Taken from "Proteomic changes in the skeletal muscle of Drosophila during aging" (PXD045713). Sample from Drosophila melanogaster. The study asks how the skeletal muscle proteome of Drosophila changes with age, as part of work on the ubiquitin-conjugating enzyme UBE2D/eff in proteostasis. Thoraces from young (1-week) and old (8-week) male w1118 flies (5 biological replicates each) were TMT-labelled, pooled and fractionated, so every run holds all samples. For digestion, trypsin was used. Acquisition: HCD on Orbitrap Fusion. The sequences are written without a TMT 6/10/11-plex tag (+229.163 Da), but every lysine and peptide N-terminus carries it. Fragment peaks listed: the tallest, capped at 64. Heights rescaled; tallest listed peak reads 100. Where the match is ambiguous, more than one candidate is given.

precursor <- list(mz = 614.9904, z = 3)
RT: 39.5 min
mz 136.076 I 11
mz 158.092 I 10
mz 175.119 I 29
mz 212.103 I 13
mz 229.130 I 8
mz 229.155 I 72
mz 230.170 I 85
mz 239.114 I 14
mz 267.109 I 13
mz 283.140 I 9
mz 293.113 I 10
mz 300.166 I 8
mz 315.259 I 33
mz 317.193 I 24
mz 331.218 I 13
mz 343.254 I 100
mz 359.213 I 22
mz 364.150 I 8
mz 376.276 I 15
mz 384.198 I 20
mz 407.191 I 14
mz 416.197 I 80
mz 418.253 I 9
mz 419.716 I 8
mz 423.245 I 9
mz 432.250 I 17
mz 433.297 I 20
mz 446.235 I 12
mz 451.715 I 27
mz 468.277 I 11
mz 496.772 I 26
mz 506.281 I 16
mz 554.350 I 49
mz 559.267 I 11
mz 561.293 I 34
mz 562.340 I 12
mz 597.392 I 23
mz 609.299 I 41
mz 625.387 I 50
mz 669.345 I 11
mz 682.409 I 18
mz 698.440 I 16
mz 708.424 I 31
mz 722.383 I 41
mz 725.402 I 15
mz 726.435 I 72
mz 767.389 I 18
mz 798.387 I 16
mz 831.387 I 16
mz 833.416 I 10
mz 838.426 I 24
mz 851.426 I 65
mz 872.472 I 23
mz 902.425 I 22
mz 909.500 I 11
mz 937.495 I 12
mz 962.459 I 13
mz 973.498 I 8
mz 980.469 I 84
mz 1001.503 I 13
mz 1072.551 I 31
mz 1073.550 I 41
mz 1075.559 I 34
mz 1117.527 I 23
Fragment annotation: 136.076 immonium Y; 158.092 y1-NH3; 175.119 y1; 212.103 PN internal; 229.130 y2-NH3; 230.170 tag ion; 239.114 TH internal; 267.109 HE internal; 283.140 PNA internal; 293.113 YE internal; 300.166 y3-NH3; 315.259 a1; 317.193 y3; 343.254 b1; 364.150 YEA internal; 423.245 b6-H2O^2; 432.250 b6^2; 446.235 y4; 496.772 b7^2; 554.350 b3; 559.267 y9^2; 561.293 b8^2; 597.392 a4; 609.299 y5; 625.387 b4; 698.440 a5; 708.424 b5-H2O; 722.383 y6; 726.435 b5; 833.416 y7-H2O; 851.426 y7; 962.459 y8-H2O; 980.469 y8; 1117.527 y9
Peptide candidates:
#1 IPNATHEEIYEAAR (firm, 99%)
Modified residues: only the fixed ones
Formula: C78[13C]4H128N21[15N]O26
Calculated monoisotopic mass: 1841.9475 Da
Cleavages seen: 11 of 13
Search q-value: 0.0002
Organism: Drosophila melanogaster
Precursor neutral mass: 1841.949 Da